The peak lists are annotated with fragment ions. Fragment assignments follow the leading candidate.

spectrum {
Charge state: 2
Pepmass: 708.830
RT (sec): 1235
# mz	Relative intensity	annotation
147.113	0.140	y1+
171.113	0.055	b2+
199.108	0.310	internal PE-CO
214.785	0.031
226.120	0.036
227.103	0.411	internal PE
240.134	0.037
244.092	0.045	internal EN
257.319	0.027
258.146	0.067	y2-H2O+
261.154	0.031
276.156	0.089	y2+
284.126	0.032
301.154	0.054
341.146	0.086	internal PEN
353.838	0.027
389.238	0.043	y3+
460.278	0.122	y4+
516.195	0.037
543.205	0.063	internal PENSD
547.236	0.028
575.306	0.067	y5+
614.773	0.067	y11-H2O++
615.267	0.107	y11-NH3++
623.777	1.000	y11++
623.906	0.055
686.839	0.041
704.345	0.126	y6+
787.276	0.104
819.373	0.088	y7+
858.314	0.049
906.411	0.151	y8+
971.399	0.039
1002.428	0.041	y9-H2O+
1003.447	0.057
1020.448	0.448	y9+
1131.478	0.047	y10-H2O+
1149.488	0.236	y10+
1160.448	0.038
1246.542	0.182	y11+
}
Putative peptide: GLPENSDEDALEK (prob. 0.99)
Modifications: none | Molecular formula: C58H93N15O26 | Calculated mass: 1415.6416 Da | Share of listed intensity explained: 85% | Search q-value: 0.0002 | Measured neutral mass: 1415.645 Da

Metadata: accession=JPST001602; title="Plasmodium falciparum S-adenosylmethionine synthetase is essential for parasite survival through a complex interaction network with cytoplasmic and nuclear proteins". Conditions of this sample: organism: Plasmodium falciparum; strain: NF54; extract: streptavidin pull-down of biotinylated proteins; method: nanoLC-MS/MS Orbitrap Exploris 480 DDA positive mode. Protease for the digest: trypsin. Spectra were acquired by HCD fragmentation.